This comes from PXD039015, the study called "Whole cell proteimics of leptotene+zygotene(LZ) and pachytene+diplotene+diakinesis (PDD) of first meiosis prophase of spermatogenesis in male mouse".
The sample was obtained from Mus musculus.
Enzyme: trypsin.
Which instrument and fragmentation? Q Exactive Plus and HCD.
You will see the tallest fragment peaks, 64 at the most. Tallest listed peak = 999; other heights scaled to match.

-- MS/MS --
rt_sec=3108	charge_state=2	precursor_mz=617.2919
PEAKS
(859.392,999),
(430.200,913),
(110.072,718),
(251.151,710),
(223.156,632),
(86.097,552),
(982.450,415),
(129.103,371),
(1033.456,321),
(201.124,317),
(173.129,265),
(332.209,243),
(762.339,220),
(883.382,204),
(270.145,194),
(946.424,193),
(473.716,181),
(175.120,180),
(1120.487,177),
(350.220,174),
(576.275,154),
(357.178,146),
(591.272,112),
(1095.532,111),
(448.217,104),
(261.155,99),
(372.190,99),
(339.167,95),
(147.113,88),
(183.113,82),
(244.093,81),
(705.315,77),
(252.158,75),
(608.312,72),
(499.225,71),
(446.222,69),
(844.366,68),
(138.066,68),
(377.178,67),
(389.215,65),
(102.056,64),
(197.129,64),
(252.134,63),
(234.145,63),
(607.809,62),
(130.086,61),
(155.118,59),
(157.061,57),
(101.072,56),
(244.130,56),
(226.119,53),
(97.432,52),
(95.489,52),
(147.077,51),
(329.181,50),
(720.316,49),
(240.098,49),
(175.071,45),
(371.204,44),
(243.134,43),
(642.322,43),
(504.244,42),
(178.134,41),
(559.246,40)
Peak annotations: imm(L/I) (86.097) | imm(Q) (101.072) | imm(E) (102.056) | int SS-CO (147.077) | int SS-H2O (157.061) | a2 (173.129) | int SS (175.071) | y1 (175.120) | b2-H2O (183.113) | b2 (201.124) | b3-H2O (270.145) | b4-H2O (357.178) | y3 (377.178) | y8^2+ (430.200) | y4 (448.217) | y9^2+ (473.716) | y5-NH3 (559.246) | y5 (576.275) | y6 (705.315) | y7 (762.339) | y8 (859.392) | y9 (946.424) | y10 (1033.456) | y11 (1120.487)
Candidate: LSSSPGEQASDR
Estimated confidence: secure, 99%
Protein: Midasin (Mdn1, A2ANY6)
Residues: 278-289
Species: Mus musculus
Neutral mass: 1232.569 Da